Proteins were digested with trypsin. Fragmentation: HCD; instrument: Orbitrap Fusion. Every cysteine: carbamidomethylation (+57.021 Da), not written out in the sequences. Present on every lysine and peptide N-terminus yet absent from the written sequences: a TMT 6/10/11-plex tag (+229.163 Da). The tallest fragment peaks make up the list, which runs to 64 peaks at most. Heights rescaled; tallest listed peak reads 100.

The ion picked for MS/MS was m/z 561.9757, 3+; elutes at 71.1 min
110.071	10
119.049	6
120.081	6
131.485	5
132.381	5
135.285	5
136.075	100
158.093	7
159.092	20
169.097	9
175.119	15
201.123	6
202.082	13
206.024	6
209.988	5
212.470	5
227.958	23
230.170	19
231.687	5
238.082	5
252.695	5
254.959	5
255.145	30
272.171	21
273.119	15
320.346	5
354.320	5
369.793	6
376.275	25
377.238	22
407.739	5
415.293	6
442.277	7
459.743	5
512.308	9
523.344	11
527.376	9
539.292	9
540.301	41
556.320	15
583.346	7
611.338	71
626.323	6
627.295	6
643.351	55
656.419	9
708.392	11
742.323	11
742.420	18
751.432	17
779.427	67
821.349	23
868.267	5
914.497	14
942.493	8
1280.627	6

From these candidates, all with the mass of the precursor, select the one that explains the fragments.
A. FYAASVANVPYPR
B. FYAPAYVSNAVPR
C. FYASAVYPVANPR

Option B, FYAPAYVSNAVPR.

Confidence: high
Identified fragments: 120.081 is imm. F; 136.075 is imm. Y; 158.093 is y1-17; 169.097 is internal-AP; 175.119 is y1; 202.082 is internal-SN; 230.170 is cleaved tag; 255.145 is y2-17; 272.171 is y2; 273.119 is internal-SNA; 377.238 is b1; 442.277 is y4; 512.308 is a2; 539.292 is y5-17; 540.301 is b2; 556.320 is y5; 583.346 is a3; 611.338 is b3; 626.323 is y6-17; 643.351 is y6; 708.392 is b4; 742.420 is y7; 751.432 is a5; 779.427 is b5; 914.497 is a6; 942.493 is b6